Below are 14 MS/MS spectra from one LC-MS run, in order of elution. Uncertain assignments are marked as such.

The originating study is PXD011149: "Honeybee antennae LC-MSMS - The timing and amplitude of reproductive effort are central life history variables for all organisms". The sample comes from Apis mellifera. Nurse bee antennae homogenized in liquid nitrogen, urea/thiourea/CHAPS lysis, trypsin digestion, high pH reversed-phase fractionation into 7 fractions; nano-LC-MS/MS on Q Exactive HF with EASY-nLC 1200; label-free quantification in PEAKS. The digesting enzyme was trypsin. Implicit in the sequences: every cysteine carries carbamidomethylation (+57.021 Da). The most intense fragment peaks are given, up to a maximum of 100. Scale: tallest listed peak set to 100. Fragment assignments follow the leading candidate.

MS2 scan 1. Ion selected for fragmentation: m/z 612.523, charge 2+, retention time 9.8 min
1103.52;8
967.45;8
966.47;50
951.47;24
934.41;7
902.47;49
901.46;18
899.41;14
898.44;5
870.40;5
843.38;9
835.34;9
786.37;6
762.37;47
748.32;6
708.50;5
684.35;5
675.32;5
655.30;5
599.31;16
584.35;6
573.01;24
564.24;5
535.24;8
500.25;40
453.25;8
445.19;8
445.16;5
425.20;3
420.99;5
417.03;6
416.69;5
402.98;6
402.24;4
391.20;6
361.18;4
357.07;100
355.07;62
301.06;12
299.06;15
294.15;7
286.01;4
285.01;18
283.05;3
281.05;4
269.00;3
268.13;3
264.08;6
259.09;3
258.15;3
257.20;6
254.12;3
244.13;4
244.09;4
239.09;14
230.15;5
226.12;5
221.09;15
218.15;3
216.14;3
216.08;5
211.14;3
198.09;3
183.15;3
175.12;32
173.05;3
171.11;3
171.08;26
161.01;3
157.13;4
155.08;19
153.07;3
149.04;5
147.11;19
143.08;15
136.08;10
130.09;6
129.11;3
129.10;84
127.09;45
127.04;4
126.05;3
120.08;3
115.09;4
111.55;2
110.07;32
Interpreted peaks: nothing assigned
ID: no peptide assigned
Neutral mass: 1223.031 Da

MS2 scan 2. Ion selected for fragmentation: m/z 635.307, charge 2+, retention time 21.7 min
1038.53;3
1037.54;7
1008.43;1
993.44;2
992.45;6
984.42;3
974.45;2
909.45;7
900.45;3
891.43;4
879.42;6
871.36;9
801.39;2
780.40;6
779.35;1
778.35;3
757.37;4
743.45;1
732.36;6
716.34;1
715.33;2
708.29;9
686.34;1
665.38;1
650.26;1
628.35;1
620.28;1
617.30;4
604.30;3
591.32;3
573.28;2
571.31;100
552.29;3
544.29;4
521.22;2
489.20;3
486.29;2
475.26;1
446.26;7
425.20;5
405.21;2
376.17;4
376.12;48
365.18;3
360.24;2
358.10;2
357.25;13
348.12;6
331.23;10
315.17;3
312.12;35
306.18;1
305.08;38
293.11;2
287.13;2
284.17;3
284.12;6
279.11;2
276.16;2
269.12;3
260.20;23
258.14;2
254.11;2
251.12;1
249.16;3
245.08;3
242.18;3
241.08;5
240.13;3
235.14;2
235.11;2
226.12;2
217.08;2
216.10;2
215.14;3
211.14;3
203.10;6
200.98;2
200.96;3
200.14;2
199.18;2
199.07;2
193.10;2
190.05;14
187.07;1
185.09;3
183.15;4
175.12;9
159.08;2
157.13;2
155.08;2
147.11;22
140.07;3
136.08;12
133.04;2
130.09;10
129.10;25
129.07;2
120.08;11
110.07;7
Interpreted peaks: nothing assigned
ID: no reliable match
Neutral mass: 1268.599 Da

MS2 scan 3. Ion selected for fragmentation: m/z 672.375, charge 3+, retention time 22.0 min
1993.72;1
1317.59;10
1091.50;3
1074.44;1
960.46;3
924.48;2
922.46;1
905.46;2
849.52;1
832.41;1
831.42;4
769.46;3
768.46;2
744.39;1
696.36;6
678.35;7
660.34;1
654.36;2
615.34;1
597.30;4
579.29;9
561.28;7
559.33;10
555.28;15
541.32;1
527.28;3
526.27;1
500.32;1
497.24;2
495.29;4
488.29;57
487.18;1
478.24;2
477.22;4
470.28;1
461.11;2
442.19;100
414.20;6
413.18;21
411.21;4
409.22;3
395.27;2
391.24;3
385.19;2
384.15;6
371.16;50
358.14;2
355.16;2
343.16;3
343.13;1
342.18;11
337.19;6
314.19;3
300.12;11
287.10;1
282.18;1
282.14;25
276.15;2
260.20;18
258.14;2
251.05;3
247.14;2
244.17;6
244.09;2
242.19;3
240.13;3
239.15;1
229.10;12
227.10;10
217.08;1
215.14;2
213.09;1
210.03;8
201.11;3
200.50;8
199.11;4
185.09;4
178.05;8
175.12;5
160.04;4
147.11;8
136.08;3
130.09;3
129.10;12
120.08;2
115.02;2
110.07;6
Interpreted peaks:
| m/z | ion |
|---|---|
| 147.11 | y1 |
| 260.20 | y2 |
| 244.17 | y4(2+) |
| 696.36 | b11(2+) |
| 129.10 | y1-18 |
| 130.09 | y1-17 |
| 242.19 | y2-18 |
| 849.52 | y7-18 |
| 744.39 | y12-17(2+) |
| 247.14 | b4-18(2+) |
| 110.07 | immonium H |
ID: KRPELLHCNRSHNILK - about even, 60%
Neutral mass: 2014.103 Da

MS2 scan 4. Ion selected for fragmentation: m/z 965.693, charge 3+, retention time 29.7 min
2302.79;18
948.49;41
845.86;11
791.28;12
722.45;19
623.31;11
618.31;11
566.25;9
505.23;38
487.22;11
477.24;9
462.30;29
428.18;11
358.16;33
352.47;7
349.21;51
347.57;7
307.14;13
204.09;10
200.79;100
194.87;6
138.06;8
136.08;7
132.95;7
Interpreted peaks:
| m/z | ion |
|---|---|
| 307.14 | y2 |
| 566.25 | y4 |
| 791.28 | b7 |
| 136.08 | immonium Y |
ID: GEDCSEICPDNTYGENCAQECVCK - about even, 60%
Neutral mass: 2894.057 Da

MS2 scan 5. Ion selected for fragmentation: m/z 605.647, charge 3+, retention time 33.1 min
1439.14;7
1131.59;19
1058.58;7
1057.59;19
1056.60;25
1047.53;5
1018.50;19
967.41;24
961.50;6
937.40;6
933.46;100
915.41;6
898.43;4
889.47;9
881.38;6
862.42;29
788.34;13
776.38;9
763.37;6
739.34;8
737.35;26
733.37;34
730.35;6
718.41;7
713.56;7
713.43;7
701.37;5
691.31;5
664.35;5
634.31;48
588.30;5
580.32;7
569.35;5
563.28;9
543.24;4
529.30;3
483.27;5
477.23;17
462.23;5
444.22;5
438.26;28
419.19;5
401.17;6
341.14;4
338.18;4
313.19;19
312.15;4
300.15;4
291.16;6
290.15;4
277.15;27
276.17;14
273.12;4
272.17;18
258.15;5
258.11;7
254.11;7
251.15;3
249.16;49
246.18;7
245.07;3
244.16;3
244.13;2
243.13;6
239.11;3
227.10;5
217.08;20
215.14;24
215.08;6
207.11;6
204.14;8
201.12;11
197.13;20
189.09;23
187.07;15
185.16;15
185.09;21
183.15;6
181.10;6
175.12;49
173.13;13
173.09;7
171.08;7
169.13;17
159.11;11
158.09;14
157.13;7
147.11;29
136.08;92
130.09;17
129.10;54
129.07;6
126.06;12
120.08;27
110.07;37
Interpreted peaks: nothing assigned
ID: no peptide assigned
Neutral mass: 1813.919 Da

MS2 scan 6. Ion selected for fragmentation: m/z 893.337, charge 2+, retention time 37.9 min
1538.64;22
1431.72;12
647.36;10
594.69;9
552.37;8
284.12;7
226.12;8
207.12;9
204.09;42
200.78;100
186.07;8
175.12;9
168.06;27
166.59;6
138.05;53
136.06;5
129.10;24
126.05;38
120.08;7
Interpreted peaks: nothing assigned
ID: unknown
Neutral mass: 1784.659 Da

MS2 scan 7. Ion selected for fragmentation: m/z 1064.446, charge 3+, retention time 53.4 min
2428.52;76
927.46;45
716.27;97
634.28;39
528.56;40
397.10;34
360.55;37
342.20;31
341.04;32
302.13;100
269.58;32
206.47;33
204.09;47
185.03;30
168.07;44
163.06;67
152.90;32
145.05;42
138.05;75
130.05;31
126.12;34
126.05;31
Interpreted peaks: nothing assigned
ID: no peptide assigned
Neutral mass: 3190.316 Da

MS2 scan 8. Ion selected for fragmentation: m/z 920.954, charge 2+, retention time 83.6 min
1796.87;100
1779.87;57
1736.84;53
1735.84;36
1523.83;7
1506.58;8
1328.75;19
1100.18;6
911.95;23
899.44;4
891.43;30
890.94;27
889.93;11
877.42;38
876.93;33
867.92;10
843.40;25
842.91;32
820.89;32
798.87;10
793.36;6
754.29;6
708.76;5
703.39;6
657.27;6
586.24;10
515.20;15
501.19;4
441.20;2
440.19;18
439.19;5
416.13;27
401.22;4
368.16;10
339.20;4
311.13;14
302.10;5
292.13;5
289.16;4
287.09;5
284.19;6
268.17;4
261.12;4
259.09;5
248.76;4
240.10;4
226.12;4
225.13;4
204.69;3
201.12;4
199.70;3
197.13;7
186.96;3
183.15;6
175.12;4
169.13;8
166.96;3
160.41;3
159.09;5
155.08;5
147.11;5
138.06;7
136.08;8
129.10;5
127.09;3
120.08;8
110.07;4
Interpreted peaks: nothing assigned
ID: unassigned
Neutral mass: 1839.893 Da

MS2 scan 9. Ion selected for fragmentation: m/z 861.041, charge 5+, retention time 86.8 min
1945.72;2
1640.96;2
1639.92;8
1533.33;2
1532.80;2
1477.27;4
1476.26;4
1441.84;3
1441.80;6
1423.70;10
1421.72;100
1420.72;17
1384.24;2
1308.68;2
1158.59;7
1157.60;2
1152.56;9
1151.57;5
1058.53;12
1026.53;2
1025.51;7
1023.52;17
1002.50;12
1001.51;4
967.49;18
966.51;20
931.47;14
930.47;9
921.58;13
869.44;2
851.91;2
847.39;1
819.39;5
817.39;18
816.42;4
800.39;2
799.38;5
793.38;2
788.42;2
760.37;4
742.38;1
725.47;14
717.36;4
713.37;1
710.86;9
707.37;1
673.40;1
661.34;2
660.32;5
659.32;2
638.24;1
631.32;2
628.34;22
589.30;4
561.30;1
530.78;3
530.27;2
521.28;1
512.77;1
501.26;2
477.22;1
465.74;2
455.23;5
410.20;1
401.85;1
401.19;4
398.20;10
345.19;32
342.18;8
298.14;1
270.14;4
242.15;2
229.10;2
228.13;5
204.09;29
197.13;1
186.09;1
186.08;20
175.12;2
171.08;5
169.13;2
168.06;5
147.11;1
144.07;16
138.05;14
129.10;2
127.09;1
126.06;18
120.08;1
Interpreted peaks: nothing assigned
ID: unknown
Neutral mass: 4300.169 Da

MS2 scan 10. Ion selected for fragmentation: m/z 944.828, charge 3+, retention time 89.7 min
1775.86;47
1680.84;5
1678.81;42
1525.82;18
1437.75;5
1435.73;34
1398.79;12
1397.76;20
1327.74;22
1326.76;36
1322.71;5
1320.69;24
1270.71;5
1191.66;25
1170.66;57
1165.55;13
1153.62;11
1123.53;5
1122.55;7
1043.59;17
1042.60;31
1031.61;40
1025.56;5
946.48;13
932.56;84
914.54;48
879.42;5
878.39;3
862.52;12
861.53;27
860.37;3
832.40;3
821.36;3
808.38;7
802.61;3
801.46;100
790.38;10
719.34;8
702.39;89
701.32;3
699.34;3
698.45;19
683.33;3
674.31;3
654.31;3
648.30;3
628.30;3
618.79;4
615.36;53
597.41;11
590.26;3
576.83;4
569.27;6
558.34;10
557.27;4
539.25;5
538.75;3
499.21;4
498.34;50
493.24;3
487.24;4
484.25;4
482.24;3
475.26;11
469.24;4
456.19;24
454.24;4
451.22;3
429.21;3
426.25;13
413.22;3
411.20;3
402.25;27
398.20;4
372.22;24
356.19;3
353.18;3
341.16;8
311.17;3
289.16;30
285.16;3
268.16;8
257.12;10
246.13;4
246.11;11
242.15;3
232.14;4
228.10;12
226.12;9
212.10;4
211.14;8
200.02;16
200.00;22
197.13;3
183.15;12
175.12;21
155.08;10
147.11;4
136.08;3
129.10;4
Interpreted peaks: nothing assigned
ID: unassigned
Neutral mass: 2831.462 Da

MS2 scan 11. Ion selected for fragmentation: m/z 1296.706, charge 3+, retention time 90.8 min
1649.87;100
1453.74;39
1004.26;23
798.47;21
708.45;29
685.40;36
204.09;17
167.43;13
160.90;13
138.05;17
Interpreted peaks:
| m/z | ion |
|---|---|
| 685.40 | y6 |
| 798.47 | y7 |
| 1453.74 | y14 |
| 1649.87 | y16 |
ID: DLEGAPLLSAARPAVAPAVAPTVAPVPSAEGVDIPVSNIR - about even, 60%
Neutral mass: 3887.096 Da

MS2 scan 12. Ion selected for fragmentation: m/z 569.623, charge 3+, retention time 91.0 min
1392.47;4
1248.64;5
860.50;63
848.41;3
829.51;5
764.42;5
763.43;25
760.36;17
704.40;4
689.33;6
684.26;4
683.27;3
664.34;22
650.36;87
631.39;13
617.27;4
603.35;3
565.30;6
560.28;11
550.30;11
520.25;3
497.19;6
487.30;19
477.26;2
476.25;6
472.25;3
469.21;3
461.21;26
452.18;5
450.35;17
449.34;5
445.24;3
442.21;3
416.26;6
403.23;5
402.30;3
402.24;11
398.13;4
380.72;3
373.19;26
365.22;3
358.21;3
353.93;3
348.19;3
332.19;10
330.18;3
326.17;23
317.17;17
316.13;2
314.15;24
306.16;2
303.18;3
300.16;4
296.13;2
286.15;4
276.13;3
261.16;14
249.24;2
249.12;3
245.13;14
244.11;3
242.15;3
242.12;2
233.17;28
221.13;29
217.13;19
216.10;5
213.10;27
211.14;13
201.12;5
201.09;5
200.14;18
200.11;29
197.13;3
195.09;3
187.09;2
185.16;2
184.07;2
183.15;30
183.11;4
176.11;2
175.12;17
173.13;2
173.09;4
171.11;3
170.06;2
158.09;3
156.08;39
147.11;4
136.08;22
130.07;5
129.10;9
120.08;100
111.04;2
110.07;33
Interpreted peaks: nothing assigned
ID: not identified
Neutral mass: 1705.847 Da

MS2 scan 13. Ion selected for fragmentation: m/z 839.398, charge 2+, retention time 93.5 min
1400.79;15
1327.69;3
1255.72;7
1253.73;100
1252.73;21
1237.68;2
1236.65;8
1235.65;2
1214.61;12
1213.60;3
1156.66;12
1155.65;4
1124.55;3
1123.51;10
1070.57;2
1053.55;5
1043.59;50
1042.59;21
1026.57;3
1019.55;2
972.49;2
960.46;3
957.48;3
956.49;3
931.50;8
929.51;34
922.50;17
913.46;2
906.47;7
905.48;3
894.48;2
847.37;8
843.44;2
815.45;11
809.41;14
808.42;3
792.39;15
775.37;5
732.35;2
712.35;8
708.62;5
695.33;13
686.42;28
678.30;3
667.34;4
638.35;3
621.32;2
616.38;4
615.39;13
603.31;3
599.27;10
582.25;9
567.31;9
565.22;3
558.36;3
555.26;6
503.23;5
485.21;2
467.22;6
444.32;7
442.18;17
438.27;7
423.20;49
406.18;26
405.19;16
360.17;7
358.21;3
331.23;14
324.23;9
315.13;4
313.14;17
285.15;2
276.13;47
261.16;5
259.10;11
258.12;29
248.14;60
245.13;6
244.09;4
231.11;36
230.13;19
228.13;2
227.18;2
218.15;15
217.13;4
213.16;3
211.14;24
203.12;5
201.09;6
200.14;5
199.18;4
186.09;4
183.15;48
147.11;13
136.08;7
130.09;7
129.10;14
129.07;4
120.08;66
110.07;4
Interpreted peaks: nothing assigned
ID: unidentified
Neutral mass: 1676.781 Da
Seems to contain ions of: QFFPILNEAGNILAK, charge 2, m/z 837.97; its peaks: y1 147.11, y2 218.15, b2 276.13, y3 331.23, b3 423.20, y4 444.32, y5 558.36, y6 615.39, y7 686.42, y9 929.51, y10 1042.59, y12 1252.73

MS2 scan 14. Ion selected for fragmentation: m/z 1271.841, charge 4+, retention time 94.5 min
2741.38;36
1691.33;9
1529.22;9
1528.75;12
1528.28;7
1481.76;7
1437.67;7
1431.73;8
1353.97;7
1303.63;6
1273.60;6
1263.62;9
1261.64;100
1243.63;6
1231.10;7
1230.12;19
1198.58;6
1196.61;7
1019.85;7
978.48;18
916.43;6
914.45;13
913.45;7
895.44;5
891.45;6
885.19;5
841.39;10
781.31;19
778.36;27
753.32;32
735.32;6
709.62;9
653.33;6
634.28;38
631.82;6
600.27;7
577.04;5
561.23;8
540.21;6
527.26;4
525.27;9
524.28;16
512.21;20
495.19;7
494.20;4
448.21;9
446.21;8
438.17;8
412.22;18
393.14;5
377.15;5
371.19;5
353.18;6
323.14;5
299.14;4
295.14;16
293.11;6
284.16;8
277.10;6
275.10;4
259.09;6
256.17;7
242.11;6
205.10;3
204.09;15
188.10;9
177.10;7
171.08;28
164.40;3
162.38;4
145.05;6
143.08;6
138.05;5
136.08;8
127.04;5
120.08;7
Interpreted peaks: nothing assigned
ID: none found
Neutral mass: 5083.335 Da